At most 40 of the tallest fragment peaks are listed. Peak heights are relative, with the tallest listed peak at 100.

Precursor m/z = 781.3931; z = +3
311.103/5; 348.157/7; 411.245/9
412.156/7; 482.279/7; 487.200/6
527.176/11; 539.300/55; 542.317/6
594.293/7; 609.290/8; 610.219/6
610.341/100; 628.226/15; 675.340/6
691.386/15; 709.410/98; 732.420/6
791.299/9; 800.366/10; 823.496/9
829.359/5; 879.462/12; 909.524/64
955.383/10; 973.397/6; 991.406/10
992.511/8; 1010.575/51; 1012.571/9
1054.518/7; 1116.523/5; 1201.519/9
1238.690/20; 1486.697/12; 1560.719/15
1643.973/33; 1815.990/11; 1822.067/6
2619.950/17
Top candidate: TDYM[Oxidation]TYTVIDITSLVAGAVHR
Estimated confidence: 0.99
Modifications: oxidation on M4 | Molecular formula: C103H164N26O34S | Calculated monoisotopic mass: 2341.1624 Da | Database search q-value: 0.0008 | From protein: Epididymal-specific lipocalin-5 (Lcn5, A2AJB7) | Protein's organism: Mus musculus
Peak identities: 311.103 [YM[Oxidation] internal], 411.245 [y3], 482.279 [y4], 527.176 [b4], 539.300 [y5], 610.219 [b5-H2O], 610.341 [y6], 628.226 [b5], 709.410 [y7], 791.299 [b6], 909.524 [y9], 973.397 [b8-H2O], 991.406 [b8], 1010.575 [y10], 1201.519 [b10-H2O], 1238.690 [y12], 1815.990 [y17]

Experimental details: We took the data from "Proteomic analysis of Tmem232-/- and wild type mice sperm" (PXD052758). The origin of the sample is Mus musculus. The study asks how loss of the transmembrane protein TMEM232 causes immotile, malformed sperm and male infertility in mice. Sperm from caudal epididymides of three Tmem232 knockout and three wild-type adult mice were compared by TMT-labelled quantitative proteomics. Sample conditions: material: sperm from caudal epididymis; time: 8 weeks old; multiplexed genotypes: Tmem232 knockout and wild type. The digest was prepared with trypsin. Spectrometer: timsTOF Pro. Where isotope peaks gave a fragment's charge, it was converted to its singly charged m/z.